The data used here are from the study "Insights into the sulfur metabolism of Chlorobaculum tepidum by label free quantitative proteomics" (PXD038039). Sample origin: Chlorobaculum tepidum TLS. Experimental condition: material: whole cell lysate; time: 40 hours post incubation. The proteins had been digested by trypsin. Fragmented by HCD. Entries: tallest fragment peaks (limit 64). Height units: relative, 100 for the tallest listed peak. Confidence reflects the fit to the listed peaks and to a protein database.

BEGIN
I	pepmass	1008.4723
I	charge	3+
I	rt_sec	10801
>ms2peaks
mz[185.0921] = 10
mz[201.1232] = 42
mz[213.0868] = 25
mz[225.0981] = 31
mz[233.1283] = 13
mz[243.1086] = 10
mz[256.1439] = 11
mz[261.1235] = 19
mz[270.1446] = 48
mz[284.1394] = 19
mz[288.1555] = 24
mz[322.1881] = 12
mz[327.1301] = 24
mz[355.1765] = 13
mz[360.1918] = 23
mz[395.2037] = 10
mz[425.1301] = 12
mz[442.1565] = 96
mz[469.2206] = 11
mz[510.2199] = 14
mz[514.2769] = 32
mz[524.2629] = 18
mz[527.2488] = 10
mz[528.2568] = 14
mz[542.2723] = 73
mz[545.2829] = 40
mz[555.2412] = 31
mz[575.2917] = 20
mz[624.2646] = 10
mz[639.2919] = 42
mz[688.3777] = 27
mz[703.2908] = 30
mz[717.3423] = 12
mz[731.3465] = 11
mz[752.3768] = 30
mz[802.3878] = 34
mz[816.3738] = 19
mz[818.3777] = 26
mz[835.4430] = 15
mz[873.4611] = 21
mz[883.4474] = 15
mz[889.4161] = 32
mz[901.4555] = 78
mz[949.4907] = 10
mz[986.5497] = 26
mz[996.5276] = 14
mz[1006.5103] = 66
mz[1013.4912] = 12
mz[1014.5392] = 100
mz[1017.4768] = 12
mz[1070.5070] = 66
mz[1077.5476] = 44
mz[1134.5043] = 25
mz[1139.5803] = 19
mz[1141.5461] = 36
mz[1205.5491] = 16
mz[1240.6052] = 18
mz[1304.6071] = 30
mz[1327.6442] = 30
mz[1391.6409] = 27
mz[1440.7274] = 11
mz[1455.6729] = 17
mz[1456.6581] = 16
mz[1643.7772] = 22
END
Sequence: HSLGFPYVLPDNDLSYAGNFLSM(+15.99)M(+15.99)FR
Assignment confidence: 99%
Modifications: oxidation on M23 and oxidation on M24
Molecular formula: C138H199N33O40S2
Precursor error: -1.4 ppm
Matched intensity: 57%
Bonds covered: 12 of 25
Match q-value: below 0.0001
From protein: Citrate synthase (gltA, Q8KBF3)
Species: Chlorobaculum tepidum
Precursor neutral mass: 3022.395 Da
Matched peaks: 1014.5392 (b9), 442.1565 (internal PDND), 901.4555 (b8), 542.2723 (b5), 1070.5070 (y9-CH4SO), 639.2919 (y5-CH4SO), 1141.5461 (y10-CH4SO), 802.3878 (b7), 514.2769 (a5), 225.0981 (b2), 555.2412 (internal PDNDL), 752.3768 (y6-CH4SO), 1304.6071 (y11-CH4SO), 703.2908 (y5), 1391.6409 (y24-NH3²⁺), 986.5497 (a9), 1134.5043 (y9), 327.1301 (internal PDN), 360.1918 (internal PYV), 873.4611 (a8), 816.3738 (y6), 524.2629 (b5-H2O), 1205.5491 (y10), 883.4474 (b8-H2O), 996.5276 (b9-H2O), 1013.4912 (y8-CH4SO), 322.1881 (y2), 469.2206 (y3), 395.2037 (b4), 243.1086 (internal AGN)